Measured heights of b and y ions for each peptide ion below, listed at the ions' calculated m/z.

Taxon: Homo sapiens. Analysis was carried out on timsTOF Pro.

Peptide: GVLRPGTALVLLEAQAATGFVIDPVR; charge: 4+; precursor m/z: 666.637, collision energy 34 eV
```text
371.240 / 100 = y3
426.282 / 40 = b4
433.266 / 4 = b9^2
482.801 / 96 = b10^2
486.267 / 30 = y4
502.282 / 55 = y9^2
539.343 / 85 = b11^2
595.885 / 58 = b12^2
599.351 / 56 = y5
681.404 / 34 = b7
698.420 / 38 = y6
752.441 / 33 = b8
795.472 / 32 = b16^2
845.488 / 27 = y7
865.525 / 38 = b9
902.509 / 89 = y8
964.594 / 60 = b10
1003.557 / 25 = y9
1074.594 / 43 = y10
1077.678 / 28 = b11
1145.631 / 30 = y11
1319.805 / 22 = b13
```

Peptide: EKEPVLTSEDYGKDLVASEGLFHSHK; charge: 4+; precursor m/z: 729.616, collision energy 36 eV
```text
284.172 / 31 = y2
328.169 / 44 = y5^2
371.204 / 32 = y3
387.187 / 33 = b3
508.263 / 21 = y4
556.778 / 37 = y10^2
583.309 / 42 = b5
655.331 / 100 = y5
696.393 / 32 = b6
720.367 / 42 = y13^2
768.415 / 75 = y6
796.378 / 50 = b14^2
812.926 / 32 = y15^2
825.437 / 29 = y7
852.920 / 34 = b15^2
902.454 / 34 = b16^2
951.971 / 22 = y17^2
954.479 / 35 = y8
1016.492 / 29 = y18^2
1041.511 / 28 = y9
1060.008 / 15 = y19^2
1110.532 / 30 = y20^2
1112.548 / 21 = y10
1167.074 / 52 = y21^2
1211.617 / 32 = y11
```

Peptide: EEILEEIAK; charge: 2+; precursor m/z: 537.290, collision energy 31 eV
```text
259.092 / 100 = b2
331.234 / 55 = y3
372.177 / 40 = b3
589.319 / 43 = y5
702.403 / 85 = y6
815.487 / 33 = y7
944.530 / 41 = y8
```

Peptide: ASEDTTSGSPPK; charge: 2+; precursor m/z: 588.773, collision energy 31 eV
```text
341.218 / 78 = y3
403.146 / 100 = b4
572.304 / 94 = y6
673.352 / 94 = y7
692.273 / 72 = b7
774.399 / 48 = y8
836.327 / 64 = b9
889.426 / 67 = y9
1018.469 / 44 = y10
1105.501 / 36 = y11
```

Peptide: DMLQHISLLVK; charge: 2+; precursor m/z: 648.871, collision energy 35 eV
```text
246.181 / 55 = y2
247.075 / 100 = b2
360.159 / 61 = b3
472.349 / 31 = y4
559.381 / 37 = y5
625.276 / 48 = b5
672.465 / 12 = y6
738.360 / 52 = b6
809.524 / 70 = y7
825.392 / 67 = b7
937.583 / 43 = y8
938.476 / 59 = b8
1050.667 / 43 = y9
1051.560 / 32 = b9
1150.629 / 48 = b10
```

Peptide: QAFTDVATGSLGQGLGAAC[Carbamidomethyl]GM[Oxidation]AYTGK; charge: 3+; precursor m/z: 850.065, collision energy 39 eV
```text
539.282 / 99 = y5
743.339 / 73 = y7
834.399 / 100 = b8
974.407 / 97 = y9
1091.537 / 95 = b11
1102.466 / 89 = y11
```

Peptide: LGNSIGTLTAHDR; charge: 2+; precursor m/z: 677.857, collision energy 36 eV
```text
372.188 / 100 = b4
427.205 / 29 = y3
498.242 / 57 = y4
599.290 / 35 = y5
712.374 / 23 = y6
813.421 / 77 = y7
870.443 / 86 = y8
983.527 / 50 = y9
1070.559 / 34 = y10
```

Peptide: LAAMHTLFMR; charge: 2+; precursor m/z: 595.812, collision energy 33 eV
```text
256.166 / 39 = b3
453.228 / 26 = y3
566.312 / 25 = y4
667.360 / 100 = y5
804.419 / 47 = y6
935.459 / 19 = y7
1006.496 / 17 = y8
1077.533 / 16 = y9
```

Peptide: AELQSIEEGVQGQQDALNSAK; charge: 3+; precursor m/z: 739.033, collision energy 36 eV
```text
419.225 / 30 = y4
442.230 / 26 = b4
529.262 / 39 = b5
532.309 / 28 = y5
580.289 / 31 = y11^2
603.346 / 69 = y6
642.346 / 27 = b6
658.334 / 39 = y13^2
718.373 / 100 = y7
771.388 / 3 = b7
846.432 / 27 = y8
887.434 / 27 = y17^2
900.431 / 27 = b8
951.464 / 36 = y18^2
957.452 / 23 = b9
974.490 / 20 = y9
1031.512 / 18 = y10
1184.579 / 30 = b11
1241.601 / 7 = b12
1315.660 / 3 = y13
1573.745 / 8 = y15
```

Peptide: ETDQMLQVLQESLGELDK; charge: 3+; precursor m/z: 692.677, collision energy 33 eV
```text
375.224 / 84 = y3
504.266 / 72 = y4
561.288 / 53 = y5
566.298 / 39 = y10^2
605.224 / 100 = b5
674.372 / 88 = y6
718.308 / 57 = b6
761.404 / 54 = y7
846.366 / 58 = b7
890.447 / 24 = y8
945.435 / 71 = b8
1018.505 / 85 = y9
1131.589 / 68 = y10
1230.658 / 33 = y11
```